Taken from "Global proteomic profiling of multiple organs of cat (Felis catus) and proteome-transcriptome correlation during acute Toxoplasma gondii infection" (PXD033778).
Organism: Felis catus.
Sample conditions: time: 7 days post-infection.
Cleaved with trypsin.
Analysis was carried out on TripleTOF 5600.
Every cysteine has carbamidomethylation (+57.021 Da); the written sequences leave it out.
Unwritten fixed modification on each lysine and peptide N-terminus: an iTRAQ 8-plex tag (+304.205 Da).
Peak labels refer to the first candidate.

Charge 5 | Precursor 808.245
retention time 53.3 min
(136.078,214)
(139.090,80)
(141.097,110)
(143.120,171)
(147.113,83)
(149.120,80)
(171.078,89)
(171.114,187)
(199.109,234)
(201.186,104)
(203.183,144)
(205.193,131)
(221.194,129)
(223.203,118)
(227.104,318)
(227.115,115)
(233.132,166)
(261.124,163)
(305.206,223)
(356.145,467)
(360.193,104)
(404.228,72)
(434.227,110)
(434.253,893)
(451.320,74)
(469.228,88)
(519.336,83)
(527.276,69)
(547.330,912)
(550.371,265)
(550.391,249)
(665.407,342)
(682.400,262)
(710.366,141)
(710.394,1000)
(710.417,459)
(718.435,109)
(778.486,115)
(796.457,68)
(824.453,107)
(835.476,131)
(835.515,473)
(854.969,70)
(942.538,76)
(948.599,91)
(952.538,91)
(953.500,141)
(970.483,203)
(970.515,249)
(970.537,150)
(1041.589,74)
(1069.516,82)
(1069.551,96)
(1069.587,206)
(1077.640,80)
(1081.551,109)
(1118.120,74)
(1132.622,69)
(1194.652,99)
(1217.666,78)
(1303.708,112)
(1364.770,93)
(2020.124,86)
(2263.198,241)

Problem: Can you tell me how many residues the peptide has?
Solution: It has 30 residues.

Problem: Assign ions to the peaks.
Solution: 550.39 y2 +KV | 665.41 y3 +D | 778.49 y4 +L | 835.52 y5 +G | 948.60 y6 +L | 1077.64 y7 +E | 1303.71 y9 +PE | 952.54 y15++ | 434.25 b1 +E | 547.33 b2 +I | 710.39 b3 +Y | 970.52 b5 +PY | 1069.59 b6 +V | 854.97 b11++ | 2020.12 b14 +PTL | 2263.20 b16 +NE | 519.34 a2 | 682.40 a3 | 1041.59 a6 | 227.10 int. PE | 261.12 int. YP | 356.15 int. PEE | 469.23 int. PEEL | 718.44 int. GLDK | 136.08 immonium Y

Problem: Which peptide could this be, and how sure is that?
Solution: EIYPYVIQELRPTLNELGISTPEELGLDKV
Estimated confidence: secure, 99%
Alternative assignments: none found

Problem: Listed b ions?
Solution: b1, b2, b3, b5, b6, b11, b14 and b16.

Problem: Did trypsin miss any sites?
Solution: The count is 1, after K29.